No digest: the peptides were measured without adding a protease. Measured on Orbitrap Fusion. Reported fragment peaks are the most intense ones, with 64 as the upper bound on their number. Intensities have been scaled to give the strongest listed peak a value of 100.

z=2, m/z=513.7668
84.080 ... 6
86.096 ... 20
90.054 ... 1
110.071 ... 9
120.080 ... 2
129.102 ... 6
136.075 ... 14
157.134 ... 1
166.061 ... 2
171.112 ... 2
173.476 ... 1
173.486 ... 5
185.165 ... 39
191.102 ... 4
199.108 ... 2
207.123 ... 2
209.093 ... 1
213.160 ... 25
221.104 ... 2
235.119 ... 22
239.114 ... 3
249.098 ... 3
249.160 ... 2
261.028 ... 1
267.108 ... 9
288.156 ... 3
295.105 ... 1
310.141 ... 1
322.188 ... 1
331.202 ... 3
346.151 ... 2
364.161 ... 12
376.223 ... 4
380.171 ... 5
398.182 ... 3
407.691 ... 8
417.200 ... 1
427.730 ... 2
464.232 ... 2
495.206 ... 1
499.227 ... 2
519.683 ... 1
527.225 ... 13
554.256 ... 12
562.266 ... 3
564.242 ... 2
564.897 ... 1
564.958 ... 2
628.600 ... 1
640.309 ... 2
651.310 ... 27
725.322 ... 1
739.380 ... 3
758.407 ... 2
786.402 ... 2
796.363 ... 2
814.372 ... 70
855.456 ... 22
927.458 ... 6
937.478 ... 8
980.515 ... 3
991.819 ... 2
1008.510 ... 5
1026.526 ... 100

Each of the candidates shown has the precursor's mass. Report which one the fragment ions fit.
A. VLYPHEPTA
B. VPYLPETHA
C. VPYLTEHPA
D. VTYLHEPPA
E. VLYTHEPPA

Answer: A
Per candidate, the matched b and y ions number 14 for A, 5 for B, 5 for C, 4 for D and 9 for E.

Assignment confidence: confident
Annotation:
- 90.054: y1
- 191.102: y2
- 288.156: y3
- 417.200: y4
- 554.256: y5
- 651.310: y6
- 814.372: y7
- 407.691: y7 2+
- 927.458: y8
- 464.232: y8 2+
- 213.160: b2
- 376.223: b3
- 739.380: b6
- 937.478: b8
- 796.363: y7-H2O
- 185.165: a2
- 1026.526: prec
- 171.112: int(PT-CO)
- 199.108: int(PT)
- 207.123: int(PH-CO)
- 235.119: int(PH)
- 239.114: int(HE-CO)
- 249.098: int(HE-H2O)
- 267.108: int(HE)
- 346.151: int(PHE-H2O)
- 364.161: int(PHE)
- 398.182: int(YPH)
- 527.225: int(YPHE)
- 562.266: int(PHEPT)
- 86.096: imm. L/I
- 110.071: imm. H
- 136.075: imm. Y